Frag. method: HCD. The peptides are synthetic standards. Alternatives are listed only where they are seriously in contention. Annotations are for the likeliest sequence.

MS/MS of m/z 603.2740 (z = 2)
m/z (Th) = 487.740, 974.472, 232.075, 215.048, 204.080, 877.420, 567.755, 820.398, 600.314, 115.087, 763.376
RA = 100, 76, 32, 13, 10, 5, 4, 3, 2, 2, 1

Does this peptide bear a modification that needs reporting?
Yes, it bears carbamidomethylation on C2.

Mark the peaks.
600.31 y4, 763.38 y5, 820.40 y6, 877.42 y7, 974.47 y8, 487.74 y8(2+), 567.76 y9(2+), 232.08 b2, 204.08 a2

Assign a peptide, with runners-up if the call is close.
AC(cam)PGGYYVYR
Probability: 0.99

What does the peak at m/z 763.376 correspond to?
The ion observed at m/z 763.376 is y5. It represents the last 5 residues (YYVYR), charge 1+.

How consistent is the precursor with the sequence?
The calculated m/z comes out at 603.2740, for an error of -0.1 ppm.

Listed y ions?
y4, y5, y6, y7, y8 and y9.

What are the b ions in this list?
b2.